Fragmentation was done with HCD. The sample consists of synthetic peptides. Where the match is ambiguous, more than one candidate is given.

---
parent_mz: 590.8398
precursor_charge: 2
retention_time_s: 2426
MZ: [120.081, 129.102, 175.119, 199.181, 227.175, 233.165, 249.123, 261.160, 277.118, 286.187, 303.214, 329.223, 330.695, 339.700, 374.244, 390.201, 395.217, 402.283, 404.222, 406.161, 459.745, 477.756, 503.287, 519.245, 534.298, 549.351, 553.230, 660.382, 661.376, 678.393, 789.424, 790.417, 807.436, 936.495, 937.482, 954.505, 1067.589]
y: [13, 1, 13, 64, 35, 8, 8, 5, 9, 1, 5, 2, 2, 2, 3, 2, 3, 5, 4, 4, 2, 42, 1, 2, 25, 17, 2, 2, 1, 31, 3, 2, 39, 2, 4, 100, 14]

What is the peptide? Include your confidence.
1. ILFEEFVKR - 99%

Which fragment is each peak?
ion	m/z
y1+	175.12
y2+	303.21
y3+	402.28
y4+	549.35
y5+	678.39
y5++	339.70
y6+	807.44
y6++	404.22
y7+	954.51
y7++	477.76
y8+	1067.59
y8++	534.30
b2+	227.18
b3+	374.24
b4+	503.29
y2-NH3+	286.19
y5-H2O+	660.38
y5-H2O++	330.70
y6-H2O+	789.42
y6-NH3+	790.42
y6-H2O++	395.22
y7-H2O+	936.50
y7-NH3+	937.48
a2+	199.18
internal LF-CO	233.17
internal FE-CO	249.12
internal LF	261.16
internal FE	277.12
internal LFE	390.20
internal FEE	406.16
internal LFEE	519.25
internal FEEF	553.23
immonium F	120.08

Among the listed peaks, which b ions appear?
b2, b3 and b4.

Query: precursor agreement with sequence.
The theoretical value, m/z 590.8399, yields a relative error of -0.1 ppm.

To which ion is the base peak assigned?
What appears at m/z 954.505 is y7+, namely the last 7 residues (FEEFVKR), charge 1+.

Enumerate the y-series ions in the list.
y1, y2, y3, y4, y5, y6, y7 and y8.